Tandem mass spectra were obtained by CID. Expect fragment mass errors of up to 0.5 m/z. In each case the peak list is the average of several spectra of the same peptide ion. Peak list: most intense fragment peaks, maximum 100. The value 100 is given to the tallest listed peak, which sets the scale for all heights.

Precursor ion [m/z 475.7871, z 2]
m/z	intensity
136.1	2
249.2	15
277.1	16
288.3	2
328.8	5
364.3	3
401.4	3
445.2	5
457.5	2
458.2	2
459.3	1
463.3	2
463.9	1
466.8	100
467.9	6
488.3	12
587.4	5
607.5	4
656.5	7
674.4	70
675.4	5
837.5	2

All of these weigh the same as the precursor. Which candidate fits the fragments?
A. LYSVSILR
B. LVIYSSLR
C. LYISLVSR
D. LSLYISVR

A. Counting the matched b and y ions gives 9 for A, 2 for B, 3 for C and 1 for D.

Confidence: secure, 99%
What each peak is:
| m/z | ion |
|---|---|
| 288.3 | y2 |
| 401.4 | y3 |
| 488.3 | y4 |
| 587.4 | y5 |
| 674.4 | y6 |
| 837.5 | y7 |
| 277.1 | b2 |
| 364.3 | b3 |
| 463.3 | b4 |
| 656.5 | y6-H2O |
| 328.8 | y6-H2O++ |
| 445.2 | b4-H2O |
| 249.2 | a2 |
| 466.8 | precursor-H2O++ |
| 136.1 | imm Y |
| 675.4 | y6 isotope |